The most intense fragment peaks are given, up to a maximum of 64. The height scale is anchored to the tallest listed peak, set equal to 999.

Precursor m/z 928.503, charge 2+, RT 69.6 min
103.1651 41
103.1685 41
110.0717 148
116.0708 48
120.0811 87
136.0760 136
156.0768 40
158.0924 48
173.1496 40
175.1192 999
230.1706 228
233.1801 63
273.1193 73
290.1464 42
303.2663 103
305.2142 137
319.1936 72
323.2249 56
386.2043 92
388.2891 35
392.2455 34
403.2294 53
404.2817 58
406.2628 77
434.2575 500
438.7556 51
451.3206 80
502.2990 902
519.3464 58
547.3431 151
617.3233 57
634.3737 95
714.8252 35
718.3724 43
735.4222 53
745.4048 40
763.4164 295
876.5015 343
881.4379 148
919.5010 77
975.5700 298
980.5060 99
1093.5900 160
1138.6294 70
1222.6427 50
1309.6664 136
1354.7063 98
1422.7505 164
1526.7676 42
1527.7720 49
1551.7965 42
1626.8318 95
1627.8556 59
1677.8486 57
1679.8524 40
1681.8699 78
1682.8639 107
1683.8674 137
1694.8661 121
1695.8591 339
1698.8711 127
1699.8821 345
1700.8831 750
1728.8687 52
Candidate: [+304.2071]-ELSELVYTDVLDR (confident)
Modified residues: a TMTpro tag on the N-terminus | Chemical formula: C76[13C]7H135N17[15N]2O28 | Matched intensity: 60% | Cleavages seen: 12 of 12 | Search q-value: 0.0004 | Protein: Marginal zone B- and B1-cell-specific protein (MZB1, Q8WU39)
Peak assignments:
y1: 175.1192
y2: 290.1464
y3: 403.2294
y4: 502.2990
y5: 617.3233
y6: 718.3724
y7: 881.4379
y8: 980.5060
y9: 1093.5900
y10: 1222.6427
y11: 1309.6664
y12: 1422.7505
b1: 434.2575
b2: 547.3431
b3: 634.3737
b4: 763.4164
b5: 876.5015
b6: 975.5700
b7: 1138.6294
b9: 1354.7063
y1-NH3: 158.0924
y2-NH3: 273.1193
y3-NH3: 386.2043
b4-H2O: 745.4048
a1: 406.2628
a2: 519.3464
a4: 735.4222
precursor-H2O²⁺: 919.5010
imm. Y: 136.0760
whole tag: 305.2142

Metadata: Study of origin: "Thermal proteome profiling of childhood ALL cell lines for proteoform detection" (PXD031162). Source species: Homo sapiens. Thermal proteome profiling of 20 childhood B cell precursor acute lymphoblastic leukemia cell lines was used to detect functional proteoform groups from peptide melting curves and to link proteoform thermal stability to drug sensitivity. Each TMTpro 16-plex set combines eight heating temperatures (41–63 °C) of two cell lines and was deeply fractionated by HiRIEF before LC-MS/MS. Digestion of the proteins employed trypsin. Precursors were fragmented using HCD; instrument: Q Exactive HF.